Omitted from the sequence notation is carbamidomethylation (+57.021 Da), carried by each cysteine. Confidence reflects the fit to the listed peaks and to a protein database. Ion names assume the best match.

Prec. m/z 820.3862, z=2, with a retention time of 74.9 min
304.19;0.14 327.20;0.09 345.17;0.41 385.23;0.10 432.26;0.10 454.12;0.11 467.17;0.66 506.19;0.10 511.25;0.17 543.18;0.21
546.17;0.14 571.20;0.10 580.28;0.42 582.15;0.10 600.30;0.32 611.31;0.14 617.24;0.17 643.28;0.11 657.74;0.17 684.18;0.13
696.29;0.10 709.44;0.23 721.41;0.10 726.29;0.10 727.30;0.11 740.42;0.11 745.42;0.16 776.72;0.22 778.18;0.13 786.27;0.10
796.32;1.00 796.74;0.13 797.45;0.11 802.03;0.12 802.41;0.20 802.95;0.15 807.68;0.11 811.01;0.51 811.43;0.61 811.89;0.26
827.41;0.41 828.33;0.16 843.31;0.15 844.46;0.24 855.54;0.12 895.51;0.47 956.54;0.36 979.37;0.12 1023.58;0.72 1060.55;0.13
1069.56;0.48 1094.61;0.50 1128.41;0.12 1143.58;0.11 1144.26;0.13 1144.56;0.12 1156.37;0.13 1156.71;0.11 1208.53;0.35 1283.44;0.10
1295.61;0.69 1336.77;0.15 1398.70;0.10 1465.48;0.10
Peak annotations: 304.19 [y2 +ER]; 467.17 [y3 +Y]; 580.28 [y4 +L]; 709.44 [y5 +E]; 796.32 [y6 +S]; 895.51 [y7 +V]; 1023.58 [y8 +Q]; 1094.61 [y9 +A]; 1208.53 [y10 +N]; 1295.61 [y11 +S]; 740.42 [y13 2+ +AL]; 345.17 [b3 +CAL]; 432.26 [b4 +S]; 546.17 [b5 +N]; 617.24 [b6 +A]; 745.42 [b7 +Q]; 844.46 [b8 +V]; 1060.55 [b10 +SE]; 1336.77 [b12 +LY]; 1465.48 [b13 +E]; 327.20 [b3-H2O]; 600.30 [b6-NH3]; 727.30 [b7-H2O]; 827.41 [b8-NH3]; 811.43 [precursor-H2O 2+]; 828.33 [b8-NH3 M+1]
Top candidate: CALSNAQVSELYER (confidence 0.99)
Mods: only the fixed ones | Molecular formula: C68H110N20O25S | Calculated mass: 1638.7672 Da | Matched intensity: 59% | Bonds covered: 12 of 13 | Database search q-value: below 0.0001 | Protein: Ion transport domain-containing protein (AB1Y20_002365, A0AB34J8Y3) | Measured neutral mass: 1638.758 Da | Stretches of unproven order: A2-L3

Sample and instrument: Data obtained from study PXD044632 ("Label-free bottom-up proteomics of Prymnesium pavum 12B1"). Origin (species): Prymnesium parvum. Experimental condition: strain: 12B1; material: lyophilized cell pellet; extract: tryptic peptides (urea/SDS lysate). Protein cleavage by trypsin. How were the spectra acquired? On Orbitrap Fusion, using CID. Fragment m/z values are accurate only to about 0.5.